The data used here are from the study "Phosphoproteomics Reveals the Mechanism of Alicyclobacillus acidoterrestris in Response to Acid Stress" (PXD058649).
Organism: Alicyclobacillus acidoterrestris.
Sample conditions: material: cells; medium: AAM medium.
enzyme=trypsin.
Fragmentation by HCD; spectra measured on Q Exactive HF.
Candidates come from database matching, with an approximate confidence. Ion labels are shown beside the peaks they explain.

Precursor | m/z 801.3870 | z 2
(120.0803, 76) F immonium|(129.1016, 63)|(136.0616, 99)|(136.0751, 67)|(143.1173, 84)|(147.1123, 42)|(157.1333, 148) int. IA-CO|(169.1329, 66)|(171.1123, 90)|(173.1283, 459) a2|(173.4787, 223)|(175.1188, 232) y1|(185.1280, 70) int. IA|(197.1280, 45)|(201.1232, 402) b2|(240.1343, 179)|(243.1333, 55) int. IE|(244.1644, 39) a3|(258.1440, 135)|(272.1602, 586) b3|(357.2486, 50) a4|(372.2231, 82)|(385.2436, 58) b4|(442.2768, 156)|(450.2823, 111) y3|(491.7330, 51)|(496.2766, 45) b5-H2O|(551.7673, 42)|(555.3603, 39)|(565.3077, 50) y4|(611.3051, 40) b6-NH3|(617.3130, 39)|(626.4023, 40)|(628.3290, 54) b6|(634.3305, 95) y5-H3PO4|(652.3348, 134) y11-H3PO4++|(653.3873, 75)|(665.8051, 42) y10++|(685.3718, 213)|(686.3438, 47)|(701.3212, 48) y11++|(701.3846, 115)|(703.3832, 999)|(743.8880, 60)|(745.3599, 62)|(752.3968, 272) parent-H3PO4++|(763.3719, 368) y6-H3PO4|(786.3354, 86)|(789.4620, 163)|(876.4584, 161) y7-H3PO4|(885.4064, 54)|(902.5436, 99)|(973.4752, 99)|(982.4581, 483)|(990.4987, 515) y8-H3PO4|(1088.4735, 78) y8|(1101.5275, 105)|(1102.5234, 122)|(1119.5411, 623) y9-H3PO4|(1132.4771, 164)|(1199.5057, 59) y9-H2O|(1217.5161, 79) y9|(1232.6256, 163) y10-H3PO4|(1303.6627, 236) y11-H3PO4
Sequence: SIAIENIES[Phospho]DFKR
Confidence: fairly confident
Chemical formula: C66H109N18O26P
Explained intensity: 54%
Cleavages seen: 8 of 12
From protein: Uncharacterized protein (K1I37_21285, T0BTL8)